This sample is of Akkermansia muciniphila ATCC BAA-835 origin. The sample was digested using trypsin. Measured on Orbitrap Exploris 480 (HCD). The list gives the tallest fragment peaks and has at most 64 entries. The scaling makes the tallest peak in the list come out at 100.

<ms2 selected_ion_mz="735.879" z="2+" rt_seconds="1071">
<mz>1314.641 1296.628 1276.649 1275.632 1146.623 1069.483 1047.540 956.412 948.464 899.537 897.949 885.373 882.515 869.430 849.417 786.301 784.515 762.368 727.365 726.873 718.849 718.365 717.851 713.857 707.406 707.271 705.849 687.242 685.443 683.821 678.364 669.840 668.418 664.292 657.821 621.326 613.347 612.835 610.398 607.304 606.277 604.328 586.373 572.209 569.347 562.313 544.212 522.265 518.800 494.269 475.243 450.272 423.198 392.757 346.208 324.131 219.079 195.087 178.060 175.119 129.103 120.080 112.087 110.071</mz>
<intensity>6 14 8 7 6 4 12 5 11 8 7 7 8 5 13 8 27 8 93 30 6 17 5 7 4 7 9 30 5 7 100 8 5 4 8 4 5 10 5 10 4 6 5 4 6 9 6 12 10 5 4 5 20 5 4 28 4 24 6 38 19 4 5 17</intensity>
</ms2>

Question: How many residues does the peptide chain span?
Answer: The peptide has 13 residues.

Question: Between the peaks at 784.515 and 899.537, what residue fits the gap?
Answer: Gap 115.022: aspartate (D), residue mass 115.027.

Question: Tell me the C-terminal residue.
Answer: Arginine [R].

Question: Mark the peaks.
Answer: y1 +R 175.119; y5 586.373; y6 +V 685.443; y7 +V 784.515; y7²⁺ 392.757; y8 +D 899.537; y8²⁺ 450.272; y9²⁺ +H 518.800; y10²⁺ +S 562.313; y11²⁺ +T 612.835; y12²⁺ +M 678.364; b5 572.209; b6 +D 687.242; b7 +V 786.301; b8 +V 885.373; b9 +A 956.412; b10 +I 1069.483; b12 +AR 1296.628; y5-NH3 569.347; y6-NH3 668.418; y8-NH3 882.515; y11-NH3²⁺ 604.328; y12-NH3²⁺ 669.840; a2 219.079; a5 544.212; p-H2O²⁺ 726.873; p-NH3²⁺ 727.365; Imm-H 110.071; Imm-R-NH3 112.087

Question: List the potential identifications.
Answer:
1) DMTSHDVVAIARR (0.99)

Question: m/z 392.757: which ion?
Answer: m/z 392.757: y7²⁺, the last 7 residues (VVAIARR), charge 2+.

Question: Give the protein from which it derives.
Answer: tRNA pseudouridine synthase B (truB, B2UQ50), residues 21 to 33.